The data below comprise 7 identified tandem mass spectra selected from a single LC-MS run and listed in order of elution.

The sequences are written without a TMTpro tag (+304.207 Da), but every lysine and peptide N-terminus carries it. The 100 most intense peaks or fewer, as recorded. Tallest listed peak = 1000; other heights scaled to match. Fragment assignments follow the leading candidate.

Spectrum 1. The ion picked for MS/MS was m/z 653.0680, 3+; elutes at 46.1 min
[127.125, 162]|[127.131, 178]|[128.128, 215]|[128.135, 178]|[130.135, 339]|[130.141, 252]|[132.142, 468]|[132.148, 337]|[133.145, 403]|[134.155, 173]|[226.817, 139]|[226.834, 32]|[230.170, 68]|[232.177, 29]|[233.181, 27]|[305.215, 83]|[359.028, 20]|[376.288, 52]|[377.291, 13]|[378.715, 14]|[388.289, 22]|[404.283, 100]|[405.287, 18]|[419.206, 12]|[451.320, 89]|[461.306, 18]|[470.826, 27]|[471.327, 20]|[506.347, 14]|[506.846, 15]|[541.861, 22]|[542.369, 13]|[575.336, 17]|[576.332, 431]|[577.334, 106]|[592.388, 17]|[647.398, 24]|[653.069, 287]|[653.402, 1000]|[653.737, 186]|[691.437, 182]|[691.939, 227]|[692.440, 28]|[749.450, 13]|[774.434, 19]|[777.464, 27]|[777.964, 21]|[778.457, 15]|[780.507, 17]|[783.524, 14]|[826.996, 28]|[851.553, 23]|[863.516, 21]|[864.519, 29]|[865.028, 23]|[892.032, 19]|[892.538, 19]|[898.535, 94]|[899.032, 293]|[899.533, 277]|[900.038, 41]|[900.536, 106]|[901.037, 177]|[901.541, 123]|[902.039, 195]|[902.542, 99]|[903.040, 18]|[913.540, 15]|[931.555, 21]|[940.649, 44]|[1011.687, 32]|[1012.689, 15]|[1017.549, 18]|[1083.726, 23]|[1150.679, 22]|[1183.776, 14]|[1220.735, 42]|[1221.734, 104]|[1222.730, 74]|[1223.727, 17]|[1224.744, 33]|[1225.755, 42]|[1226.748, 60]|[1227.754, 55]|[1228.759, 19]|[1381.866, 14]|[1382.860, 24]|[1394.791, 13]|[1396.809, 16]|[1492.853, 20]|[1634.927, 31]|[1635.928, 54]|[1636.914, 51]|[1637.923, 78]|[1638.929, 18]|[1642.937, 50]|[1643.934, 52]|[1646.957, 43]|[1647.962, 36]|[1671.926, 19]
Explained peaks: y1+ 451.320; y3+ 940.649; y3++ 470.826; y4+ 1011.687; y4++ 506.347; y5++ 541.861; y6+ 1183.776; y6++ 592.388; y8+ 1381.866; y8++ 691.437; y10++ 777.464; b1+ 404.283; b2+ 461.306; b3+ 576.332; b5+ 774.434; b8+ 1017.549; a1+ 376.288; parent-NH3+++ 647.398; parent+++ 653.069; intact tag 305.215; tag reporter 127.125; tag reporter 127.131; tag reporter 128.128; tag reporter 128.135; tag reporter 130.135; tag reporter 130.141; tag reporter 132.142; tag reporter 132.148; tag reporter 133.145; tag reporter 134.155; a1+ 13C 377.291; b1+ 13C 405.287; y3++ 13C 471.327; y4++ 13C 506.846; b3+ 13C 577.334; y8++ 13C 691.939; y8++ 13C2 692.440; y10++ 13C 777.964; y4+ 13C 1012.689
Top hit: VGDPTTAAGKK
Assignment confidence: 99%
Chemical formula: C68[13C]21H152N16[15N]6O25; Precursor error: -0.2 ppm; Share of listed intensity explained: 52%; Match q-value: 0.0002; Observed mass: 1956.182 Da

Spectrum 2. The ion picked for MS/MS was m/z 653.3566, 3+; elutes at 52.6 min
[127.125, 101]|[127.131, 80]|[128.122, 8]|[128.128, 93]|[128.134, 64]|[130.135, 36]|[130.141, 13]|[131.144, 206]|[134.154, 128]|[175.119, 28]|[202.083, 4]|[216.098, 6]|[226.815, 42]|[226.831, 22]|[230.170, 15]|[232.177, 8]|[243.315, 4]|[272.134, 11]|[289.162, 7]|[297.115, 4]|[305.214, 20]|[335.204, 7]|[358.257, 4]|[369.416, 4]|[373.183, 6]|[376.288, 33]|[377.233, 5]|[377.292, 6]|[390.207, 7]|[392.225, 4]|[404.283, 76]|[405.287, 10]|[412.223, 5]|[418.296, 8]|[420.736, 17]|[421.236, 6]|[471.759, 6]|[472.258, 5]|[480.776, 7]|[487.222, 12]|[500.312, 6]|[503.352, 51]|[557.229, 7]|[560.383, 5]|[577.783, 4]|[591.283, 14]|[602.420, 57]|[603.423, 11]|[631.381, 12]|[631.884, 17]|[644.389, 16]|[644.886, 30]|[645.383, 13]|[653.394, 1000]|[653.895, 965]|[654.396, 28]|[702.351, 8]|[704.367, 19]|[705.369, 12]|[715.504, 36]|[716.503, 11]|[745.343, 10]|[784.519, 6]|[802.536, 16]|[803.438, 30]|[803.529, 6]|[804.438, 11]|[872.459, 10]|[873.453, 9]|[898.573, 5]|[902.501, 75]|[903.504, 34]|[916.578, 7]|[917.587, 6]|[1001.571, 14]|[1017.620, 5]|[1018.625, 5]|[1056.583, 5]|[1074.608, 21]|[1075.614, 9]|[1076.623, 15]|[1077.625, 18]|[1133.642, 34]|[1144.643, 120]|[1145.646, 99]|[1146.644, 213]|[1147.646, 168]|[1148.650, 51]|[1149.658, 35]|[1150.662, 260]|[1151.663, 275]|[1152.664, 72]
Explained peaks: y1+ 175.119; y7+ 702.351; y9+ 872.459; b1+ 418.296; b3++ 335.204; b4++ 392.225; b5++ 420.736; b5-NH3++ 412.223; intact tag 305.214; tag reporter 127.125; tag reporter 127.131; tag reporter 128.122; tag reporter 128.128; tag reporter 128.134; tag reporter 130.135; tag reporter 130.141; tag reporter 131.144; tag reporter 134.154; b5++ 13C 421.236
Top hit: IHNNGFVGIGNSAPTR
Assignment confidence: 90%
Chemical formula: C79[13C]7H137N25[15N]2O25; Precursor error: +1.3 ppm; Share of listed intensity explained: 17%; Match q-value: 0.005; Observed mass: 1957.048 Da
Probably co-isolated: VVVLSNTNR [z=2] - y2+ 289.162; y3+ 390.207; b2+ 503.352; y5+ 591.283; b3+ 602.420; y6+ 704.367; b4+ 715.504; b5+ 802.536; y7+ 803.438; y8+ 902.501; b6+ 916.578; b7+ 1017.620

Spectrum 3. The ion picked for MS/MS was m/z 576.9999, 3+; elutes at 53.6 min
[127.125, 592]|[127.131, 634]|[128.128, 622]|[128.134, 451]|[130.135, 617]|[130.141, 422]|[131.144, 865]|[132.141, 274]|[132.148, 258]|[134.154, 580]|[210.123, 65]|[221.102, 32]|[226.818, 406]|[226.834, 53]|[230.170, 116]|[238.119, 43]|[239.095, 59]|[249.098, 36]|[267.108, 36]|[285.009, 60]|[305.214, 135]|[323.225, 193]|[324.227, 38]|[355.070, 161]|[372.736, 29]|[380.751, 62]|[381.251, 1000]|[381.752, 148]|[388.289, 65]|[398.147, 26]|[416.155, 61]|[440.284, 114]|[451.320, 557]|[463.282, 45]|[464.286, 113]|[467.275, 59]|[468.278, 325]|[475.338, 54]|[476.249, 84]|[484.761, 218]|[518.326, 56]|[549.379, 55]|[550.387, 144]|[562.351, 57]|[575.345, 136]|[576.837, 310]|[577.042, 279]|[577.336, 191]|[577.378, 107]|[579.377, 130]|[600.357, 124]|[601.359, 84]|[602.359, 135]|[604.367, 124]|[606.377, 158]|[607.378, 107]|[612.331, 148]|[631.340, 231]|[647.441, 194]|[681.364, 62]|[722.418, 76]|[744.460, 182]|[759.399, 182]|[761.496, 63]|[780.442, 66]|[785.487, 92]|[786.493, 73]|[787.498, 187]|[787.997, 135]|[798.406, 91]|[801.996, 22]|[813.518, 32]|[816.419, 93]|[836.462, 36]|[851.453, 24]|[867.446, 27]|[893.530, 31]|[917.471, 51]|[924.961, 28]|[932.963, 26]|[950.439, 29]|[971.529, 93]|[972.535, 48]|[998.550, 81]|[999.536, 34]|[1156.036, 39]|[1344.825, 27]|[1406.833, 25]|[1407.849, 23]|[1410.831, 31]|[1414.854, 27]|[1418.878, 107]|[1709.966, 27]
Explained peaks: y1+ 451.320; y2+ 579.377; y5+ 893.530; b2+ 518.326; b3+ 575.345; b4+ 722.418; b6+ 836.462; y2-NH3+ 562.351; y6-NH3++ 467.275; intact tag 305.214; tag reporter 127.125; tag reporter 127.131; tag reporter 128.128; tag reporter 128.134; tag reporter 130.135; tag reporter 130.141; tag reporter 131.144; tag reporter 132.141; tag reporter 132.148; tag reporter 134.154
Top hit: NVGFGGQSVQK
Assignment confidence: 90%
Chemical formula: C64[13C]14H127N17[15N]4O22; Precursor error: -2.1 ppm; Share of listed intensity explained: 45%; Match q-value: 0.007; Observed mass: 1727.978 Da

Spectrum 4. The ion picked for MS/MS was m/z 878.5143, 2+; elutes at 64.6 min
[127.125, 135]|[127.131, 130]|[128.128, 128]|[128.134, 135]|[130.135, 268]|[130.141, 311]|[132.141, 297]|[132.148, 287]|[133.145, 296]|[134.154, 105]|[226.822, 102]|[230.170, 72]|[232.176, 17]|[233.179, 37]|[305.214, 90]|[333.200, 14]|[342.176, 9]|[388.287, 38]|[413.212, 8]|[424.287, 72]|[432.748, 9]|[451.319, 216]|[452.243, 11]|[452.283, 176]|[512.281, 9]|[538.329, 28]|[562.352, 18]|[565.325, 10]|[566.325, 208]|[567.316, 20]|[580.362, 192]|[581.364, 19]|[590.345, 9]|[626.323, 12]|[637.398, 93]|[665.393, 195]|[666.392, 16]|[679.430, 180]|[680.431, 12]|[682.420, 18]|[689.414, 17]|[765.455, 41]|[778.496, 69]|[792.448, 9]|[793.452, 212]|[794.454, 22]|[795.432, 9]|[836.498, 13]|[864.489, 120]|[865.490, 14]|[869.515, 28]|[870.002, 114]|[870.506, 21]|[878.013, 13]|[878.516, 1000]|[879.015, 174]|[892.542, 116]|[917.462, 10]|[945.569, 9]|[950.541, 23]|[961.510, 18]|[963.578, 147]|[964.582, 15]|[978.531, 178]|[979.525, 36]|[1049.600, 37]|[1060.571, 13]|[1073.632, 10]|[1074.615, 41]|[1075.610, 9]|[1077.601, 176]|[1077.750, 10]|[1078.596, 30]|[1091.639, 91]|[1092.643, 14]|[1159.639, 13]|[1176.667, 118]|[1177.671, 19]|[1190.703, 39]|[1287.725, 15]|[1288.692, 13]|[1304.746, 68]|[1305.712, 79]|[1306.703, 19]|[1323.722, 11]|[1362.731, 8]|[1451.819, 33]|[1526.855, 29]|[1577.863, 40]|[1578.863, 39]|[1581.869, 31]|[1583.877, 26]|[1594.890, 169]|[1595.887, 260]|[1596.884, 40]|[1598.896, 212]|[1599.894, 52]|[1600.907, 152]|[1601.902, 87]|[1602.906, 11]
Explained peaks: y1+ 451.319; y2+ 580.362; y3+ 679.430; y4+ 778.496; y5+ 892.542; y6+ 963.578; y7+ 1091.639; y8+ 1190.703; y9+ 1304.746; b1+ 452.283; b2+ 566.325; b3+ 665.393; b4+ 793.452; b5+ 864.489; b6+ 978.531; b7+ 1077.601; b8+ 1176.667; b9+ 1305.712; y2-H2O+ 562.352; y6-H2O+ 945.569; y7-H2O+ 1073.632; y7-NH3+ 1074.615; b6-NH3+ 961.510; b7-NH3+ 1060.571; b8-NH3+ 1159.639; b9-NH3+ 1288.692; a1+ 424.287; a2+ 538.329; a3+ 637.398; a4+ 765.455; a5+ 836.498; a6+ 950.541; a7+ 1049.600; parent-H2O++ 869.515; parent-NH3++ 870.002; parent++ 878.516; int. NVQ 342.176; int. NVQA 413.212; intact tag 305.214; tag reporter 127.125; tag reporter 127.131; tag reporter 128.128; tag reporter 128.134; tag reporter 130.135; tag reporter 130.141; tag reporter 132.141; tag reporter 132.148; tag reporter 133.145; tag reporter 134.154; y2+ 13C 581.364; b3+ 13C 666.392; y3+ 13C 680.431; b4+ 13C 794.454; b5+ 13C 865.490; parent-NH3++ 13C 870.506; parent++ 13C 879.015; y6+ 13C 964.582; b6+ 13C 979.525; y7-NH3+ 13C 1075.610; b7+ 13C 1078.596; y7+ 13C 1092.643; b8+ 13C 1177.671
Top hit: FNVQANVVEK
Assignment confidence: 99%
Chemical formula: C67[13C]14H132N16[15N]4O22; Precursor error: -2.0 ppm; Share of listed intensity explained: 80%; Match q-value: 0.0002; Observed mass: 1755.014 Da

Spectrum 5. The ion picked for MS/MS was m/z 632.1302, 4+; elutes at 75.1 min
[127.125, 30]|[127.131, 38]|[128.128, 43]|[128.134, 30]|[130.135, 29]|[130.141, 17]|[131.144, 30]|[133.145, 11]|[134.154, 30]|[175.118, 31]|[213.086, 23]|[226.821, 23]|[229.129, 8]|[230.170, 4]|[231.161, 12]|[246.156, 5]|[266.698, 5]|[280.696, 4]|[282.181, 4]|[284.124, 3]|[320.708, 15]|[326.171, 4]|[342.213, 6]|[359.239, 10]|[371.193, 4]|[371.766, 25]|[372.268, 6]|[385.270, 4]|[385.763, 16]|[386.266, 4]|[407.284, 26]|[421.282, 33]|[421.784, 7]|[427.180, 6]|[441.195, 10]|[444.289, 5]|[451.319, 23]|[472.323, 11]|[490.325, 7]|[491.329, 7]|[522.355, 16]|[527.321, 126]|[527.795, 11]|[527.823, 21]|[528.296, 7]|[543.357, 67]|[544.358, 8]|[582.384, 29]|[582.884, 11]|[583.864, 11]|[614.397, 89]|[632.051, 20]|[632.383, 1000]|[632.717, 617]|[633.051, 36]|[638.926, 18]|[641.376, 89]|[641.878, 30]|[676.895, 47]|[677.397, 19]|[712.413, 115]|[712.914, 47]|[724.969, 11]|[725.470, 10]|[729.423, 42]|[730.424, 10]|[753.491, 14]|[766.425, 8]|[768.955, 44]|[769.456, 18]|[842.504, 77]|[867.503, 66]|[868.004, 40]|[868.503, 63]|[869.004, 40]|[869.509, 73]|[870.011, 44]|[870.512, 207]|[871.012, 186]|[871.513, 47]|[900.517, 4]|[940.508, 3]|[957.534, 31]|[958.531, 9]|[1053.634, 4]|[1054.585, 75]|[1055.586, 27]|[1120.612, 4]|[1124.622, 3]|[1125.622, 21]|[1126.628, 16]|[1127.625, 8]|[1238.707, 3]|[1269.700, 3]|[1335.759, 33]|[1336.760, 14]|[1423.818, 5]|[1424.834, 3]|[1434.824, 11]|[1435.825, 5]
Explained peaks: y1+ 451.319; y2+ 522.355; y4+ 766.425; b3++ 490.325; b5++ 582.384; b6++ 638.926; b8++ 724.969; tag reporter 127.125; tag reporter 127.131; tag reporter 128.128; tag reporter 128.134; tag reporter 130.135; tag reporter 130.141; tag reporter 131.144; tag reporter 133.145; tag reporter 134.154; b5++ 13C 582.884; b8++ 13C 725.470
Top hit: IKELALATPDVDEAK
Assignment confidence: 90%
Chemical formula: C95[13C]21H196N20[15N]6O34; Precursor error: -0.7 ppm; Share of listed intensity explained: 9%; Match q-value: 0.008; Observed mass: 2524.492 Da
Probably co-isolated: RVPLAPDIDAAIIAR [z=3] - y1+ 175.118; y2+ 246.156; y3+ 359.239; y4+ 472.323; y5+ 543.357; y6+ 614.397; y7+ 729.423; y8+ 842.504; y9+ 957.534; b7+ 1053.634; y10+ 1054.585; y11+ 1125.622; y12+ 1238.707; y13+ 1335.759; b11+ 1423.818; y14+ 1434.824

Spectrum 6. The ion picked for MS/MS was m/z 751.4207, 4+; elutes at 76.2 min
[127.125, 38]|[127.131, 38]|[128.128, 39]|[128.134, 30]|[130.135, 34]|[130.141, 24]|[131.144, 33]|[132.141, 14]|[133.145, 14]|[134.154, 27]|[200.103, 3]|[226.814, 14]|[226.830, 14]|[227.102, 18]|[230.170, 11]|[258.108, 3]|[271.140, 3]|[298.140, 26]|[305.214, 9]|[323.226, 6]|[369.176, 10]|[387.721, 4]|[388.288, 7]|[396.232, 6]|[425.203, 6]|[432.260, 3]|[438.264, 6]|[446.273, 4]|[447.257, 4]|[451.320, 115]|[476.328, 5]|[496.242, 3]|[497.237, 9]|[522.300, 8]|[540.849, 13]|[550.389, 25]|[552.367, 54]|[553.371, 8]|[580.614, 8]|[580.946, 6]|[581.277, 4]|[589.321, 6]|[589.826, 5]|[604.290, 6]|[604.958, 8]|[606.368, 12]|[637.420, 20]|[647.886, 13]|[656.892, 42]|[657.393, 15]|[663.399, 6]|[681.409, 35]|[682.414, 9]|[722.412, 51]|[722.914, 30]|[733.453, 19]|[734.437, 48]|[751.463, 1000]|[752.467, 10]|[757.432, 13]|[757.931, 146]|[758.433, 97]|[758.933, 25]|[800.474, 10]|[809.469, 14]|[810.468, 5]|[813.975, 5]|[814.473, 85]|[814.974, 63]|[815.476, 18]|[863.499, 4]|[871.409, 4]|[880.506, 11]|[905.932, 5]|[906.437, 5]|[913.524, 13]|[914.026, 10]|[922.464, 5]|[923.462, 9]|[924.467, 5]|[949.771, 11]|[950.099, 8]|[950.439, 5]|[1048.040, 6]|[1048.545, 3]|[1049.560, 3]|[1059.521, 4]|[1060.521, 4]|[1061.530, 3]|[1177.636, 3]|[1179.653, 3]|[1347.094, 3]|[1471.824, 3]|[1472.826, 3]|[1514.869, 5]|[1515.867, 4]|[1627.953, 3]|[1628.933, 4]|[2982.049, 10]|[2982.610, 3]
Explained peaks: y1+ 451.320; y2+ 552.367; y3+ 681.409; y4+ 809.469; y5+ 880.506; y8+ 1177.636; y8++ 589.321; b3++ 476.328; b4++ 540.849; b5++ 606.368; b6++ 656.892; b7++ 722.412; b8++ 757.931; b9+ 1627.953; b9++ 814.473; b11++ 913.524; y3-H2O+ 663.399; y4-H2O++ 396.232; b6-H2O++ 647.886; int. AQ 200.103; int. PE 227.102; int. QE 258.108; int. AAQ 271.140; int. PEA 298.140; int. PEAA 369.176; int. PTPE 425.203; int. PTPEA 496.242; int. PEAAQ 497.237; intact tag 305.214; tag reporter 127.125; tag reporter 127.131; tag reporter 128.128; tag reporter 128.134; tag reporter 130.135; tag reporter 130.141; tag reporter 131.144; tag reporter 132.141; tag reporter 133.145; tag reporter 134.154; y2+ 13C 553.371; y8++ 13C 589.826; b6++ 13C 657.393; y3+ 13C 682.414; b7++ 13C 722.914; b8++ 13C 758.433; b8++ 13C2 758.933; y4+ 13C 810.468; b9++ 13C 814.974; b9++ 13C2 815.476; b11++ 13C 914.026
Top hit: TKLEMTMALPTPEAAQETK
Assignment confidence: 99%
Chemical formula: C113[13C]21H227N25[15N]6O40S2; Precursor error: -3.8 ppm; Share of listed intensity explained: 48%; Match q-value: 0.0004; Observed mass: 3001.654 Da

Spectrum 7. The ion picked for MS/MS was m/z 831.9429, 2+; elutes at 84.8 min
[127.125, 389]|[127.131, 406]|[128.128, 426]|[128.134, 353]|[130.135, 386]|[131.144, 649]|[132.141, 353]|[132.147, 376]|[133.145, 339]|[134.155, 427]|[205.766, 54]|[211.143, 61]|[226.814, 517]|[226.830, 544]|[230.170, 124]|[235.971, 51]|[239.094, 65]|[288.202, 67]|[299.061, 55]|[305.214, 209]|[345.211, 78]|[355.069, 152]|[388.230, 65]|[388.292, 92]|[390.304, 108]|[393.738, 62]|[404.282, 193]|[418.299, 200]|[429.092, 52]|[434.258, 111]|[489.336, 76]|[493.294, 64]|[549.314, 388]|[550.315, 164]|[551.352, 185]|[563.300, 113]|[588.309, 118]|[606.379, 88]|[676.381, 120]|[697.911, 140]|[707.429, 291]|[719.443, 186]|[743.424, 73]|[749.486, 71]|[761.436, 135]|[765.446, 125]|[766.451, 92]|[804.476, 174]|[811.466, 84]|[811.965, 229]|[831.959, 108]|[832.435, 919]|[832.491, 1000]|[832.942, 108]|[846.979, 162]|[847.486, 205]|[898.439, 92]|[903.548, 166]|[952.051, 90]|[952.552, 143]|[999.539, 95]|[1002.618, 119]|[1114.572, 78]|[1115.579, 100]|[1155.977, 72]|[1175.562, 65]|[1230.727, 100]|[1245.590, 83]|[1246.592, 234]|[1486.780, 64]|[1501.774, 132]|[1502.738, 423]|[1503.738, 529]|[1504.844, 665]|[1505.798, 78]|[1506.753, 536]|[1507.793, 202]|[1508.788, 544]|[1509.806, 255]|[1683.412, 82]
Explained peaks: y4+ 549.314; y7+ 898.439; y10+ 1245.590; b1+ 418.299; b2+ 489.336; b4+ 765.446; b6+ 999.539; b7+ 1114.572; a1+ 390.304; intact tag 305.214; tag reporter 127.125; tag reporter 127.131; tag reporter 128.128; tag reporter 128.134; tag reporter 130.135; tag reporter 131.144; tag reporter 132.141; tag reporter 132.147; tag reporter 133.145; tag reporter 134.155; y4+ 13C 550.315; b4+ 13C 766.451; b7+ 13C 1115.579
Top hit: IAFEYADQVFR
Assignment confidence: 90%
Chemical formula: C72[13C]7H116N16[15N]2O21; Precursor error: -1.5 ppm; Share of listed intensity explained: 34%; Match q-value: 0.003; Observed mass: 1661.871 Da

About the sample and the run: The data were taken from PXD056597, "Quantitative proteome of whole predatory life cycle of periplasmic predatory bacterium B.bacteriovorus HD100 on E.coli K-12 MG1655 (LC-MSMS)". The biological material was derived from Bdellovibrio bacteriovorus HD100. The sample: strain: HD100 and K-12 MG1655; material: cell pellet; genotype: wild type; medium: Ca/HEPES buffer. The peptides come from proteins digested with trypsin. Tandem mass spectra were obtained on Orbitrap Fusion Lumos.